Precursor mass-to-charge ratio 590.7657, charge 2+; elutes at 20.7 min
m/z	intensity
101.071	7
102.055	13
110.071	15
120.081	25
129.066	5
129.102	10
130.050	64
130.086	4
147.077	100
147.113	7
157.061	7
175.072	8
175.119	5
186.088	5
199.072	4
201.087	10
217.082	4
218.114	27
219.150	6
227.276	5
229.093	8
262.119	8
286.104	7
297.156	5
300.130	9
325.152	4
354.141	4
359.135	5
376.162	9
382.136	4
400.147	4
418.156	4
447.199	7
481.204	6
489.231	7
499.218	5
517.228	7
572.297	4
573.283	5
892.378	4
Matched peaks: y1 (147.08), y1-NH3 (130.05), y2 (218.11), immonium F (120.08), immonium E (102.06), y2-NH3 (201.09), internal-FNN (376.16), internal-NNA (300.13), b2 (175.07), internal-NN (229.09), internal-FN (262.12), b2-H2O (157.06), immonium Q (101.07), b6 (517.23), a6 (489.23), b3-H2O (286.10), internal-FNNA (447.20), y1-H2O (129.07), internal-NA (186.09), b6-H2O (499.22), b5 (418.16), b9 (892.38), internal-SE-H2O (199.07), b5-H2O (400.15), internal-SE (217.08)
Candidate: SSEGGVFNNAAQ 0.99
Modified residues: none; Molecular formula: C48H73N15O20; Calculated monoisotopic mass: 1179.5156 Da; Precursor mass error: +1.0 ppm; Share of listed intensity explained: 80%; Bonds covered: 6 of 11; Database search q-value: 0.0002; Observed mass: 1179.517 Da; Cleavage: one end was not made by the enzyme; Order taken from the database: E3-G5, F7-N9

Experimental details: Digestion of the proteins employed trypsin. Fragmentation | HCD.